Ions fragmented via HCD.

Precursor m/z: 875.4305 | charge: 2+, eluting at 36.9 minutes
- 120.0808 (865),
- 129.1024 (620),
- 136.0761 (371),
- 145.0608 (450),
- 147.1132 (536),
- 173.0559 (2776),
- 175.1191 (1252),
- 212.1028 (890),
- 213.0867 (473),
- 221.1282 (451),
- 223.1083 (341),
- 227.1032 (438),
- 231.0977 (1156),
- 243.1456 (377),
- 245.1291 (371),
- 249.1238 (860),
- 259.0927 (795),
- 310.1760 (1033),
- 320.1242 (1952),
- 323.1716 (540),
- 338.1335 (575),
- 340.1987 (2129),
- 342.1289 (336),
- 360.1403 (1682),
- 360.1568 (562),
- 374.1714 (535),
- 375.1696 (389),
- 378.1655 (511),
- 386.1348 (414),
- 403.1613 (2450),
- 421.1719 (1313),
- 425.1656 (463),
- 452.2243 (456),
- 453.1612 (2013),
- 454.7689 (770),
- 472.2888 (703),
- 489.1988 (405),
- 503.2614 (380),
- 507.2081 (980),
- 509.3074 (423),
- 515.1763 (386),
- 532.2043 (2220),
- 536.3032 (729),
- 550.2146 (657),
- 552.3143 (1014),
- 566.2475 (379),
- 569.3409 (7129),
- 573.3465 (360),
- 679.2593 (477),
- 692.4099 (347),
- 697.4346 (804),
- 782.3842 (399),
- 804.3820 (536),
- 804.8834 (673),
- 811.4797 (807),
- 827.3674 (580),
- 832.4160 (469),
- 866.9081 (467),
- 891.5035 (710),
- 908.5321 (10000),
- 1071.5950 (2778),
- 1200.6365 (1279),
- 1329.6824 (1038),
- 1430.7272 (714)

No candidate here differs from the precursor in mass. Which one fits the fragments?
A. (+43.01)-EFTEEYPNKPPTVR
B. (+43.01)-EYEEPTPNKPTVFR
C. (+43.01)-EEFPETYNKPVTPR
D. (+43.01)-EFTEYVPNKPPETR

Candidate A, (+43.01)-EFTEEYPNKPPTVR. Count the b and y ions that match: 17 for A, 3 for B, 6 for C and 8 for D.

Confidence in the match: 0.99
Fragment assignments: 175.1191 -> y1, 472.2888 -> y4, 569.3409 -> y5, 697.4346 -> y6, 811.4797 -> y7, 908.5321 -> y8, 454.7689 -> y8 2+, 1071.5950 -> y9, 536.3032 -> y9 2+, 1200.6365 -> y10, 1329.6824 -> y11, 1430.7272 -> y12, 173.0559 -> b1, 320.1242 -> b2, 421.1719 -> b3, 550.2146 -> b4, 679.2593 -> b5, 552.3143 -> y5-NH3, 891.5035 -> y8-NH3, 403.1613 -> b3-H2O, 532.2043 -> b4-H2O, 145.0608 -> a1, 866.9081 -> prec-NH3 2+, 212.1028 -> internal-PN, 213.0867 -> internal-TE-H2O, 221.1282 -> internal-FT-CO, 231.0977 -> internal-TE, 243.1456 -> internal-NK, 249.1238 -> internal-FT, 259.0927 -> internal-EE, 340.1987 -> internal-PNK, 342.1289 -> internal-TEE-H2O, 360.1403 -> internal-TEE, 360.1568 -> internal-FTE-H2O, 375.1696 -> internal-YPN, 378.1655 -> internal-FTE, 503.2614 -> internal-YPNK, 507.2081 -> internal-FTEE, 120.0808 -> imm. F, 136.0761 -> imm. Y